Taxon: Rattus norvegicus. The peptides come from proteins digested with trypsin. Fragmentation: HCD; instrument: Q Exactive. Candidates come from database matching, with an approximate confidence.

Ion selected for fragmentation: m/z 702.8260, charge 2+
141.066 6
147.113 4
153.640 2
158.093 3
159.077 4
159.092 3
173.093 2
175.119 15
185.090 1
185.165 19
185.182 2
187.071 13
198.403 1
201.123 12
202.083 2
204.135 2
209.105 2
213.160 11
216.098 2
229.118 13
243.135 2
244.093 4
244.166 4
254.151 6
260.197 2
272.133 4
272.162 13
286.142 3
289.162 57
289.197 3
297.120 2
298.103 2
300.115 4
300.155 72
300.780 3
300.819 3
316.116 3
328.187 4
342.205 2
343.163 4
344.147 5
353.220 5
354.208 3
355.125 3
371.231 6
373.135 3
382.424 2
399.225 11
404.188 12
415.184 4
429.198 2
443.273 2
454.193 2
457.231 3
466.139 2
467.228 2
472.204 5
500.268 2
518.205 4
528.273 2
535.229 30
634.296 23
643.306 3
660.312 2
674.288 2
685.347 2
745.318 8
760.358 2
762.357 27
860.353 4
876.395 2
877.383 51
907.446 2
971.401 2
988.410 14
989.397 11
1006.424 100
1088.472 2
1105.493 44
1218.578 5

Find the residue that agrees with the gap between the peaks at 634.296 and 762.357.
Gap: 128.061 | Match: glutamine (Q) | Residue mass: 128.059

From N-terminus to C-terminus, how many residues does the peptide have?
12 residues.

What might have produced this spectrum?
ADIVEN[Deamidated]QVMDNR 99%

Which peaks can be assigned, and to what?
1006.424 -> y8+, 300.155 -> b3+, 289.162 -> y2+, 877.383 -> y7+, 1105.493 -> y9+, 535.229 -> y4+, 762.357 -> y6+, 634.296 -> y5+, 185.165 -> internal IV-CO, 175.119 -> y1+, 988.410 -> y8-H2O+, 272.162 -> a3+, 187.071 -> b2+, 229.118 -> internal DI, 404.188 -> y3+, 201.123 -> internal DI-CO, 213.160 -> internal IV, 399.225 -> b4+, 989.397 -> y8-NH3+, 371.231 -> a4+, 1218.578 -> y10+, 344.147 -> internal VEN[Deamidated], 472.204 -> internal VEN[Deamidated]Q, 244.093 -> internal N[Deamidated]Q, 159.077 -> a2+, 860.353 -> y7-NH3+, 272.133 -> y2-NH3+, 328.187 -> internal DIV, 343.163 -> internal N[Deamidated]QV, 518.205 -> y4-NH3+, 355.125 -> internal EN[Deamidated]Q-H2O, 373.135 -> internal EN[Deamidated]Q, 457.231 -> internal DIVE, 158.093 -> y1-NH3+, 1088.472 -> y9-NH3+, 216.098 -> internal N[Deamidated]Q-CO

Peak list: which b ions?
b2, b3 and b4.

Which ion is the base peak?
Identity of m/z 1006.424: y8+ - the last 8 residues (ENQVMDNR), charge 1+.